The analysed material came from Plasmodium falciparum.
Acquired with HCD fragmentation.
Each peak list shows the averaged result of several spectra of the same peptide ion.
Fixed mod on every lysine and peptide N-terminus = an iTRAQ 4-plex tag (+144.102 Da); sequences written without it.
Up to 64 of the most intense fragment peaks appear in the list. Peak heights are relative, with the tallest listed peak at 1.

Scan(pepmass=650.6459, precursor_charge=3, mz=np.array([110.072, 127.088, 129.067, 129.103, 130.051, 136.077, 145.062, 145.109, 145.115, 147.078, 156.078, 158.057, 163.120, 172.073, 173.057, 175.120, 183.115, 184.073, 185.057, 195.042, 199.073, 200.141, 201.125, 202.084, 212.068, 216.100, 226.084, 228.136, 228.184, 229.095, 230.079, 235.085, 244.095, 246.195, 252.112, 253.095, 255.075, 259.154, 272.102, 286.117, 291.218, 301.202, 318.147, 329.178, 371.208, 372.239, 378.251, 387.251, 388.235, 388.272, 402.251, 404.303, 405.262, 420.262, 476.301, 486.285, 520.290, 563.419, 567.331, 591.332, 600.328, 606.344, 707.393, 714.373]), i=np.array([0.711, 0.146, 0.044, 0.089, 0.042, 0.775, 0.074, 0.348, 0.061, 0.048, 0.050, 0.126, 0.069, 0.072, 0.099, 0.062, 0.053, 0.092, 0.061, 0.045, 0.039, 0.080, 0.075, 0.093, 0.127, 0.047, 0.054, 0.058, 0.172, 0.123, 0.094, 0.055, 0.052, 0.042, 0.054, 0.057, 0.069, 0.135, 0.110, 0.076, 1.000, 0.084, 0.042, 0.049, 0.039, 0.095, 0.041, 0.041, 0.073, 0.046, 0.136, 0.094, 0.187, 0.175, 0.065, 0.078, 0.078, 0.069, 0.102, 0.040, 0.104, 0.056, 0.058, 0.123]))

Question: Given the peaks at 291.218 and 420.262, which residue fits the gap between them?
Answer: The residue matching the gap of 129.044 is glutamate (E), residue mass 129.043.

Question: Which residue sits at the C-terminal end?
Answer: Lysine [K].

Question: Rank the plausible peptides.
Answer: NINNNYYNNDFEK
Assignment confidence: high
Alternatives: none

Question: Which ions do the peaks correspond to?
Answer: 136.077 -> Imm-Y, 145.109 -> tag ion, 259.154 -> b_1, 291.218 -> y_1, 372.239 -> b_2, 402.251 -> y_2-H2O, 420.262 -> y_2, 486.285 -> b_3, 567.331 -> y_3, 600.328 -> b_4, 714.373 -> b_5